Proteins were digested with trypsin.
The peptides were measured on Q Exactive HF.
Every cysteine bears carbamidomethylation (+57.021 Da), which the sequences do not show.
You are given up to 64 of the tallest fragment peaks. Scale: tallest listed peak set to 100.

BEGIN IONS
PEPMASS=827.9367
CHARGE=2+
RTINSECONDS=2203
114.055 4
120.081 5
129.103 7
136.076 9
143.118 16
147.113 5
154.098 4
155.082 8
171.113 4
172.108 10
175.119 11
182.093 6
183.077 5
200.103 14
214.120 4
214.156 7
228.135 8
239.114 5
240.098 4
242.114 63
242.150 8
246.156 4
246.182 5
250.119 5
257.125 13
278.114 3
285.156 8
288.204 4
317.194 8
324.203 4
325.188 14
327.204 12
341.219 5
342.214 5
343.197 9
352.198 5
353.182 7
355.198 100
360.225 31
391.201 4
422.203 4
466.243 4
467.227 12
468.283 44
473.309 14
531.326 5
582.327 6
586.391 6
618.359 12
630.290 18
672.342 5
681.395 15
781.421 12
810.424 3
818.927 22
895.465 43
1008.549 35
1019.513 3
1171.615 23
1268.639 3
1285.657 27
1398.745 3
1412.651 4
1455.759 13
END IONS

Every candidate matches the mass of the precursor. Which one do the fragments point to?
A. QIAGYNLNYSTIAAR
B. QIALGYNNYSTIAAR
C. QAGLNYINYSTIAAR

C fits best.

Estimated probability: 0.99
Interpreted peaks: y1 at 175.12, y2 at 246.16, y3 at 317.19, y5 at 531.33, y6 at 618.36, y7 at 781.42, y8 at 895.47, y9 at 1008.55, y10 at 1171.62, y11 at 1285.66, y12 at 1398.75, y13 at 1455.76, b2 at 200.10, b3 at 257.13, y11-NH3 at 1268.64, b2-H2O at 182.09, b2-NH3 at 183.08, b3-H2O at 239.11, b3-NH3 at 240.10, b4-H2O at 352.20, b4-NH3 at 353.18, b5-H2O at 466.24, b5-NH3 at 467.23, b6-NH3 at 630.29, a2 at 172.11, precursor-H2O^2 at 818.93, int GL-CO at 143.12, int GL at 171.11, int LN at 228.14, int AGL at 242.15, int NY-CO at 250.12, int NY at 278.11, int GLN at 285.16, int LNY at 391.20, immonium Y at 136.08